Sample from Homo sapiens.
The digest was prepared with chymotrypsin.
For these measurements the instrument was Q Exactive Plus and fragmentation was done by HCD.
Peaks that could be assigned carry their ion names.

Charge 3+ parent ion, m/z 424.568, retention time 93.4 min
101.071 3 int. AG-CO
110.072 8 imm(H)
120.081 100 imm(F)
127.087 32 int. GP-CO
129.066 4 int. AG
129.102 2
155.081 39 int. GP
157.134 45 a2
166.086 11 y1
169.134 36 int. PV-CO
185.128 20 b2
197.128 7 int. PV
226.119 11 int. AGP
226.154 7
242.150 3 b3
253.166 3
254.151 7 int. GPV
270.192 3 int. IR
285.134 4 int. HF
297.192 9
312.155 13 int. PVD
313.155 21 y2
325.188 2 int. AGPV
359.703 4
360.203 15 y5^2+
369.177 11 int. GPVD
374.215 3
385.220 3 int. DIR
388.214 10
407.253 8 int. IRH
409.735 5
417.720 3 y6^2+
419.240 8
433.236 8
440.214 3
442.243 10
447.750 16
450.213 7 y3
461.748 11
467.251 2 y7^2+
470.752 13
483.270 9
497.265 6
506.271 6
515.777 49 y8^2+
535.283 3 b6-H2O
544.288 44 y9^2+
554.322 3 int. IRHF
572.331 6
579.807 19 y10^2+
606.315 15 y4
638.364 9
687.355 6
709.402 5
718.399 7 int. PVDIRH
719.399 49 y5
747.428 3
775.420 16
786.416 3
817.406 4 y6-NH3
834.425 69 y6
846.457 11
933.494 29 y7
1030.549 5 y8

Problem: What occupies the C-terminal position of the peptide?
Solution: F, that is, phenylalanine.

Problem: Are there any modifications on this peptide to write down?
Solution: No, none.

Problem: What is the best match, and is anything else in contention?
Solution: IAGPVDIRHFF (secure)

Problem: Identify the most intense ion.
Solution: m/z 120.081 is identified as imm(F), representing the immonium ion of phenylalanine.